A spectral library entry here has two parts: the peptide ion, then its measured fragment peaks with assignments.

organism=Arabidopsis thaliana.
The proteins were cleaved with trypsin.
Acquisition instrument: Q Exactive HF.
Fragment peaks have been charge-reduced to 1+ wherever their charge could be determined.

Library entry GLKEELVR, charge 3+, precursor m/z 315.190
70.066 22
72.081 208 Imm-V
84.045 75 Imm-E-H2O
84.081 282 Imm-K-NH3
86.097 893 Imm-L/I
101.071 19
102.055 56 Imm-E
102.092 40
112.076 17
120.081 36
123.117 72
129.102 336
143.118 581 a2
145.050 22
146.118 52
149.060 48
171.113 70 b2
173.128 66
175.119 310 y1
185.165 211 int LV-CO
193.139 236
193.633 79
197.128 55
199.180 53
202.107 176
213.123 19
213.160 43 int LV
215.152 166
222.576 19
223.065 19
240.135 22
246.134 18
257.161 37 y2-NH3
265.156 50
274.187 605 y2
284.182 39
288.203 32
303.685 19
346.222 150
359.193 45
369.219 58
369.714 54
378.225 47 y6-H2O 2+
386.259 46
387.273 207 y3
402.246 53
410.239 17 b4-H2O
416.263 231
418.266 77
428.252 45 b4
430.305 23
498.303 45 y4-H2O
515.330 49
516.318 135 y4
529.347 115
557.295 72 b5
624.370 31
627.346 20 y5-H2O
629.401 999
642.382 47
645.357 179 y5
719.417 128
756.426 192 y6-NH3
773.450 343 y6
How sure: 0.99